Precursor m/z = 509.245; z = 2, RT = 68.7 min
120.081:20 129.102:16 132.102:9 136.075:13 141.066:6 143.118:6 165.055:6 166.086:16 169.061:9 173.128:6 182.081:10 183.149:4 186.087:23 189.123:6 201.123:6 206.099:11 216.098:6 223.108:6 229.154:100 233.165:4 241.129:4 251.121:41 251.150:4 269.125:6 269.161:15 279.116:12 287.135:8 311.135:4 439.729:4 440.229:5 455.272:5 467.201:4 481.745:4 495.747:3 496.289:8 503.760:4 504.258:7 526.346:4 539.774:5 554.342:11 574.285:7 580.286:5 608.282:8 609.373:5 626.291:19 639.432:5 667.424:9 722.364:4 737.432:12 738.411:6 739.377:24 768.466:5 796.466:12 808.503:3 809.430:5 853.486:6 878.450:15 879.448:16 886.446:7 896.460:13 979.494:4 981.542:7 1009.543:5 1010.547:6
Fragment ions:
132.102  y1 +L
269.161  y2 +H
626.291  y6
739.377  y7 +L
886.446  y8 +F
279.116  b2 +MF
251.150  y2-H2O
608.282  y6-H2O
251.121  a2
120.081  immonium F
Candidate: MFLGDNAHL
P(correct): 99%
Close rivals: none close
PTMs: none
Calculated mass: 1016.4750 Da
Matched intensity: 24%
Cleavages seen: 5 of 8
Precursor neutral mass: 1016.475 Da
Termini: one end was not made by the enzyme
Order taken from the database: G4-A7

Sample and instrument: Sample origin: Homo sapiens. Digestion enzyme: chymotrypsin. Fragmentation was carried out by HCD, with Orbitrap Eclipse as the instrument.